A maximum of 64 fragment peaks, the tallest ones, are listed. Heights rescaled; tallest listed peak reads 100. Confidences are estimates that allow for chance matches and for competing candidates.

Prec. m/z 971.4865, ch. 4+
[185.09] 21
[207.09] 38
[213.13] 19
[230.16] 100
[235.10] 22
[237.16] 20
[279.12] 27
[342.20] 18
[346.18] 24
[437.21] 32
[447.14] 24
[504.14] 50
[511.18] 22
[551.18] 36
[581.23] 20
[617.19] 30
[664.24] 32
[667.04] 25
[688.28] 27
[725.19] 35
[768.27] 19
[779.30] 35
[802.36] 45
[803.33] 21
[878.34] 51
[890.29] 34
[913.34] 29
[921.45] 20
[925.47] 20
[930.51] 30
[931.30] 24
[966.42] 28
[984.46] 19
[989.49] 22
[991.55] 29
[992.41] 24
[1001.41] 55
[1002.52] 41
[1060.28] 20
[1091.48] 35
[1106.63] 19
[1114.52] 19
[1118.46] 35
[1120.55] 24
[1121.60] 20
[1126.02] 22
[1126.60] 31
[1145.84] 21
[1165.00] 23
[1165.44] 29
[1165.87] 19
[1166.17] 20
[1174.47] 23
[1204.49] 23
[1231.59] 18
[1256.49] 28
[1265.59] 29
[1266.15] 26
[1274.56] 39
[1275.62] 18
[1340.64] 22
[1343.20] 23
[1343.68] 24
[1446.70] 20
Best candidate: TYGLM[Oxidation]DSHAVLQISSAKPSDAGTYVC[Carbamidomethyl]LAQNALGTAQK
Posterior probability: 80%
Alternative assignments: TYGLMDSH[Oxidation]AVLQISSAKPSDAGTYVC[Carbamidomethyl]LAQNALGTAQK 10%
Same sequence; the site is what is uncertain.
Species: Homo sapiens
Measured neutral mass: 3881.917 Da
Fragment matches, taking the likeliest candidate: 346.18 [y3]; 447.14 [y4]; 504.14 [y5]; 617.19 [y6]; 688.28 [y7]; 802.36 [y8]; 930.51 [y9]; 1001.41 [y10]; 1114.52 [y11]; 1274.56 [y12]; 1340.64 [y26++]; 1446.70 [y28++]; 921.45 [b8]; 1091.48 [b10]; 1204.49 [b11]; 667.04 [b12++]; 913.34 [y9-NH3]; 1256.49 [y12-H2O]; 1165.00 [b23-H2O++]; 237.16 [a2]; 984.46 [y19++ or y10-NH3]; 803.33 [y8 M+1]; 1002.52 [y10 M+1]; 1275.62 [y12 M+1]

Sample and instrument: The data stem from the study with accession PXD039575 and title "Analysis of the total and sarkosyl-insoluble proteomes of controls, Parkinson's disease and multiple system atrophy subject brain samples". The sample under study is from Homo sapiens. Conditions of this sample: material: post-mortem brain tissue. The peptides come from proteins digested with trypsin. Instrument and fragmentation method: Orbitrap Fusion Lumos, HCD. Fragment m/z values are accurate only to about 0.5.